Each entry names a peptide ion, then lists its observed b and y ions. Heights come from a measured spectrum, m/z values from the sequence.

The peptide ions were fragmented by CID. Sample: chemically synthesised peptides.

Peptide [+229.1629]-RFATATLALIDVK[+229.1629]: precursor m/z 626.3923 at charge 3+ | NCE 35
352.231,2% y4^2
376.276,30% y1
408.773,1% y5^2
439.258,3% b6^2
475.344,36% y2
495.800,20% b7^2
531.319,100% b8^2
586.876,3% y9^2
587.861,86% b9^2
590.371,77% y3
604.377,10% b3
644.403,51% b10^2
701.916,90% b11^2
703.455,54% y4
705.424,3% b4
751.451,35% b12^2
816.539,14% y5
877.509,2% b6
887.576,6% y6
990.593,3% b7
1061.630,9% b8
1174.715,7% b9

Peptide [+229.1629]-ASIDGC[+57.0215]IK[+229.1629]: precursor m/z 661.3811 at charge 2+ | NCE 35
301.207,8% b1
376.276,15% y1
388.239,10% b2
489.360,7% y2
501.323,9% b3
616.350,100% b4
649.390,3% y3
673.372,2% b5
706.412,96% y4
821.439,18% y5
833.402,10% b6
934.523,8% y6
946.487,9% b7
1021.555,19% y7

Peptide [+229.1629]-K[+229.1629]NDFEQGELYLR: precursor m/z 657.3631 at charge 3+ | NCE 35
294.218,2% b1^2
351.239,4% b2^2
408.753,100% b3^2
451.266,2% y3
482.287,5% b4^2
546.808,20% b5^2
564.350,15% y4
587.428,2% b1
610.837,11% b6^2
639.348,6% b7^2
693.393,1% y5
703.869,34% b8^2
750.414,9% y6
760.411,23% b9^2
816.498,2% b3
841.943,13% b10^2
878.473,11% y7
898.485,11% b11^2
1007.516,4% y8
1092.609,1% b5
1154.584,26% y9
1383.654,1% y11

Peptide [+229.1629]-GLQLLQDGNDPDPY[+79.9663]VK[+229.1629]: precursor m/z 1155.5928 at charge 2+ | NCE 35
376.276,8% y1
400.276,1% b2
475.344,2% y2
528.334,4% b3
641.418,4% b4
718.374,3% y3
754.502,5% b5
815.427,100% y4
882.561,5% b6
930.453,3% y5
997.588,32% b7
1027.506,44% y6
1054.609,2% b8
1142.533,1% y7
1168.652,2% b9
1283.679,61% b10
1313.598,15% y9
1380.732,1% b11
1428.625,2% y10
1495.759,57% b12
1669.767,1% y12
1835.841,1% b14
1934.910,4% b15

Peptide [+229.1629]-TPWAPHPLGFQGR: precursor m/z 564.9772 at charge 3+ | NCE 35
331.218,5% b1
387.716,14% y7^2
456.246,3% y8^2
460.253,30% b6^2
504.772,11% y9^2
507.267,3% y4
508.779,2% b7^2
540.291,2% y10^2
593.832,2% b9^2
614.350,7% b3
667.366,3% b10^2
677.373,8% y6
681.857,7% y12^2
685.387,67% b4
731.396,3% b11^2
759.906,4% b12^2
774.426,100% y7
782.440,5% b5
911.485,4% y8
919.499,14% b6
1008.537,4% y9

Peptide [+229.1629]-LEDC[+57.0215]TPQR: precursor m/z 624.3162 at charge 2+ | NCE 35
343.254,8% b1
400.230,7% y3
472.297,15% b2
501.278,4% y4
587.324,100% b3
661.309,93% y5
747.354,7% b4
776.336,16% y6
848.402,34% b5
905.378,16% y7
1073.513,15% b7

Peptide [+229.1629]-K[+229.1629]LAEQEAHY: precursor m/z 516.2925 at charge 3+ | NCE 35
294.218,1% b1^2
319.140,7% y2
350.760,2% b2^2
386.278,3% b3^2
390.177,8% y3
450.800,8% b4^2
480.725,1% y8^2
579.350,56% b6^2
587.428,1% b1
614.869,100% b7^2
683.398,12% b8^2

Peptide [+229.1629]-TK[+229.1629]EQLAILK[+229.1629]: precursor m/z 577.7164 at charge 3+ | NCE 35
331.218,6% b1
344.742,3% b2^2
376.276,26% y1
409.263,34% b3^2
473.292,48% b4^2
489.360,46% y2
529.834,48% b5^2
565.353,100% b6^2
602.444,31% y3
621.895,65% b7^2
673.481,37% y4
678.437,22% b8^2
688.476,1% b2
700.966,9% y8^2
786.565,33% y5
817.518,2% b3
914.624,7% y6
945.577,2% b4
1043.666,2% y7
1058.661,1% b5
1129.698,3% b6
1242.782,2% b7

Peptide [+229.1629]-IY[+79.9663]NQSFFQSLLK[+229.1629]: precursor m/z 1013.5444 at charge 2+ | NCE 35
343.254,6% b1
376.276,24% y1
489.360,16% y2
586.284,4% b2
602.444,9% y3
689.476,21% y4
700.327,9% b3
720.906,1% y10^2
817.534,12% y5
828.385,15% b4
915.417,3% b5
964.603,100% y6
1062.486,5% b6
1111.671,12% y7
1198.703,16% y8
1209.554,12% b7
1326.762,7% y9
1337.613,16% b8
1424.645,2% b9
1440.805,7% y10
1537.729,2% b10
1650.813,17% b11
1683.834,6% y11

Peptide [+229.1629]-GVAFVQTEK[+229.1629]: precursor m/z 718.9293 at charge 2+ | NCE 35
287.192,31% b1
367.716,1% y4^2
376.276,69% y1
386.260,54% b2
457.297,70% b3
505.318,33% y2
575.837,1% y8^2
604.366,100% b4
606.366,51% y3
703.434,81% b5
734.425,64% y4
831.493,44% b6
833.493,68% y5
932.540,22% b7
980.561,69% y6
1051.599,83% y7
1061.583,59% b8
1150.667,12% y8

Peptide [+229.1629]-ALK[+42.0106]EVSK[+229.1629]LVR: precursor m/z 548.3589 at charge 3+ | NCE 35
175.119,10% y1
274.187,1% y2
292.702,4% b3^2
301.207,6% b1
357.223,3% b4^2
372.768,1% y4^2
387.271,2% y3
406.758,2% b5^2
414.291,6% b2
416.284,3% y5^2
450.274,1% b6^2
465.819,65% y6^2
530.340,6% y7^2
584.397,10% b3
615.393,9% y8^2
628.903,38% b7^2
671.935,15% y9^2
685.445,56% b8^2
713.440,31% b4
734.979,74% b9^2
744.529,100% y4
812.508,3% b5
831.561,2% y5

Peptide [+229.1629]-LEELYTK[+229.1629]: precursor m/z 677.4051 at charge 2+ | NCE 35
343.254,39% b1
376.276,42% y1
377.239,10% y4^2
472.297,67% b2
477.323,62% y2
601.339,100% b3
640.387,79% y3
714.424,62% b4
753.471,73% y4
877.487,44% b5
882.513,58% y5
978.535,22% b6
1011.556,57% y6